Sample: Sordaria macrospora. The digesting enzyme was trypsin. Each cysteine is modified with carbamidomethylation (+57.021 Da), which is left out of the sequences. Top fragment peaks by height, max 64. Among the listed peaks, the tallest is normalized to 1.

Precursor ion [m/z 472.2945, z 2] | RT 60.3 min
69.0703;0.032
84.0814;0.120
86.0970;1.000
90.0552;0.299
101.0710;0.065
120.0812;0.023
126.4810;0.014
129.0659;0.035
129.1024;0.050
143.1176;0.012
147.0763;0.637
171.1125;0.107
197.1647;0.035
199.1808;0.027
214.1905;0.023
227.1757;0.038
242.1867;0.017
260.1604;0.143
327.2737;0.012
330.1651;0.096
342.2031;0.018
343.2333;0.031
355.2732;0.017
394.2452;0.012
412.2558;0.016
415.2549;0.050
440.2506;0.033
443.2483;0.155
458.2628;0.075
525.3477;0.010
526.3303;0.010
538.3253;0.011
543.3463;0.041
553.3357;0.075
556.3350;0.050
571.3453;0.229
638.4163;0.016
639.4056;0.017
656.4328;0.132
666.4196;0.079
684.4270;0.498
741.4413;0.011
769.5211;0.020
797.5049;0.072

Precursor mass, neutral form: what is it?
Applying (m/z − 1.00728) × 2 yields 942.574 Da.

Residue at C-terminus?
It is alanine (A).

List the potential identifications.
KLTDLIIGA
ID confidence: 0.99
Could also be: none

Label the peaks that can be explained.
imm L/I at 86.0970, y2 at 147.0763, b6 at 684.4270, y1 at 90.0552, b5 at 571.3453, internal LTDL at 443.2483, y3 at 260.1604, a6 at 656.4328, imm K-17 at 84.0814, internal IG at 171.1125, internal LTD at 330.1651, b6-18 at 666.4196, b5-18 at 553.3357, b4 at 458.2628, b7 at 797.5049, a5 at 543.3463, internal LI at 227.1757, y2-18 at 129.0659, b4-18 at 440.2506, b3 at 343.2333, internal LI-28 at 199.1808, a2 at 214.1905, a7 at 769.5211, internal DLI at 342.2031, b2 at 242.1867, internal IG-28 at 143.1176

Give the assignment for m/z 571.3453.
m/z 571.3453 represents b5, namely the first 5 residues (KLTDL), charge 1+.

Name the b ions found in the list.
b2, b3, b4, b5, b6 and b7.

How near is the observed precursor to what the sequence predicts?
By calculation the m/z is 472.2948, which means an error of -0.6 ppm.